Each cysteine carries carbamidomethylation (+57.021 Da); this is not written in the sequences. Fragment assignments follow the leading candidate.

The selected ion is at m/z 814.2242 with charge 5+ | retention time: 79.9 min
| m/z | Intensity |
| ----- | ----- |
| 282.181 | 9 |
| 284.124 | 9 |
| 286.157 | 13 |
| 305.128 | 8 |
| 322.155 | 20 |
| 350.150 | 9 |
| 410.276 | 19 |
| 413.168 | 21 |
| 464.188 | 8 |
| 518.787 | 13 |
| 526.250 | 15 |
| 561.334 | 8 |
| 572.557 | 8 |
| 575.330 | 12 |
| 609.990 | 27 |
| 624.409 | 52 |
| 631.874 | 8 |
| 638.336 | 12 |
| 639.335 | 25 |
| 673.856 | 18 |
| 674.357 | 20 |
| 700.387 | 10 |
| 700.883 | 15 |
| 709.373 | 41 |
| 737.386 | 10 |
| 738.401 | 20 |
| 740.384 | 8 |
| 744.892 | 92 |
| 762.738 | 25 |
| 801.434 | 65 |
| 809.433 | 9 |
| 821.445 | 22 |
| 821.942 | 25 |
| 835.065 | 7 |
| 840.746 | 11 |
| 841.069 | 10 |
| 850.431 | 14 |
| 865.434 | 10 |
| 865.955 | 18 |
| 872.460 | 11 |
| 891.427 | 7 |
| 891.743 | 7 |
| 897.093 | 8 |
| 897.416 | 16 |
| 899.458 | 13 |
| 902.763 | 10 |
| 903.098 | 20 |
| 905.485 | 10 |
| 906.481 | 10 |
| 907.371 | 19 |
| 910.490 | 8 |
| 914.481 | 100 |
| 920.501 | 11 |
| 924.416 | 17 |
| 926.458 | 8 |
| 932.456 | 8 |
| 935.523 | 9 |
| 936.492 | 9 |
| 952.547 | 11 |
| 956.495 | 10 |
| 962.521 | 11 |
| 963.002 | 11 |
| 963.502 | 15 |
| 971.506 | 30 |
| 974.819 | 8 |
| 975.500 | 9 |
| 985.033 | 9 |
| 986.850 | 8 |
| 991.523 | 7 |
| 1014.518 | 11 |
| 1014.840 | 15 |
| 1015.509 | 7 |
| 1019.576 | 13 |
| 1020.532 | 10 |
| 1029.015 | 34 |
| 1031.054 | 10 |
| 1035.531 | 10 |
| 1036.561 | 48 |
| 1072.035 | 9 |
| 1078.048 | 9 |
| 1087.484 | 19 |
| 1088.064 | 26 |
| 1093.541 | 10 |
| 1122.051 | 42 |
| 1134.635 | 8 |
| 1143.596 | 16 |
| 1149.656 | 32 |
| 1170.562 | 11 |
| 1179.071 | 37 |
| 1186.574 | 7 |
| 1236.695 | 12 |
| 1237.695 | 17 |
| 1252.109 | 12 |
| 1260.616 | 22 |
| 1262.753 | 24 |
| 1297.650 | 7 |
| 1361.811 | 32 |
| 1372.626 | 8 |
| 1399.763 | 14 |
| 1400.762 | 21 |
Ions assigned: 638.336 [y_11++], 673.856 [y_12++ +A], 709.373 [y_13++ +A], 744.892 [y_14++ +A], 801.434 [y_15++ +I], 865.955 [y_16++ +E], 914.481 [y_17++ +P], 609.990 [y_17+++], 971.506 [y_18++ +N], 1029.015 [y_19++ +D], 1093.541 [y_20++ +E], 1122.051 [y_21++ +G], 1179.071 [y_22++ +N], 1260.616 [y_23++ +Y], 840.746 [y_23+++], 902.763 [y_24+++ +W], 624.409 [b_6], 1036.561 [b_10], 518.787 [b_10++], 1149.656 [b_11 +L], 575.330 [b_11++], 1262.753 [b_12 +L], 631.874 [b_12++], 1361.811 [b_13 +V], 905.485 [y_17-H2O++], 963.002 [y_18-NH3++], 1170.562 [y_22-NH3++], 282.181 [int. PIA], 284.124 [int. PGE], 286.157 [int. VW], 322.155 [int. WY-CO], 350.150 [int. WY], 410.276 [int. KPIA], 413.168 [int. PGEE], 526.250 [int. PGEEL], 639.335 [int. PGEELL], 674.357 [y_12++ M+1], 903.098 [y_24+++ M+1], 963.502 [y_18-NH3++ M+1]
Match: TLKPIAPGEELLVWYNGEDNPEIAAAIEEERASARSK
Match confidence: 99%
Other candidates: none found
Elemental formula: C179H284N48O60
Calculated monoisotopic mass: 4066.0647 Da
Precursor error: +4.9 ppm
Bonds covered: 18 of 36
From protein: PR domain zinc finger protein 2 (PRDM2, Q13029)
Position in protein: 126-162

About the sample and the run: Source species: Homo sapiens. Sample details: strain: U2OS; treatment: hydroxyurea; time: 24 h; extract: His10-SUMO-2 conjugate purification (denaturing). The protein sample was treated with trypsin for digestion. Fragmented using HCD.